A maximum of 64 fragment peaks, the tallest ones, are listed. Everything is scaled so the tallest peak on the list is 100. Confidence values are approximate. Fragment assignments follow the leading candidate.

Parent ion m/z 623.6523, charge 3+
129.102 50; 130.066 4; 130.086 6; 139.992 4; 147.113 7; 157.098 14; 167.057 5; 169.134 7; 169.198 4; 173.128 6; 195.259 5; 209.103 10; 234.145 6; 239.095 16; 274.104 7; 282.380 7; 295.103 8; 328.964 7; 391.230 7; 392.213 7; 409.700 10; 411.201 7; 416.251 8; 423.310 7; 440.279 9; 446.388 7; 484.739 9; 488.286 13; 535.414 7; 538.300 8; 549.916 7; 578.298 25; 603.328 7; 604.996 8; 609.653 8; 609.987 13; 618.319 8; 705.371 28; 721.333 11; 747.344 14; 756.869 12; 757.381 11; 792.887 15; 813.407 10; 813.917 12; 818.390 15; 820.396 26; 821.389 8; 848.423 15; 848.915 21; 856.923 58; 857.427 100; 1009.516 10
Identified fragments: 147.113 y1; 234.145 y2; 705.371 y5; 820.396 y6; 756.869 y11(2+); 813.407 y12(2+); 856.923 y13(2+); 157.098 b1; 130.086 y1-17; 848.423 y13-17(2+); 129.102 a1; 857.427 y13(2+) iso1
ID: (+43.01)-LSLNRQFFDERWSK - very strong
Mods: carbamylation on the N-terminus; Protein match: Cytoplasmic dynein 1 intermediate chain 2 (DYNC1I2, Q13409); Position in protein: 265-278; Species: Homo sapiens

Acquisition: The analysed material came from Homo sapiens. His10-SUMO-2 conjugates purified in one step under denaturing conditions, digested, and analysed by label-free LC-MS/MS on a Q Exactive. Experimental condition: strain: U2OS; extract: His10-SUMO-2 conjugate purification (denaturing). The peptides result from digestion with trypsin. Fragmented using HCD.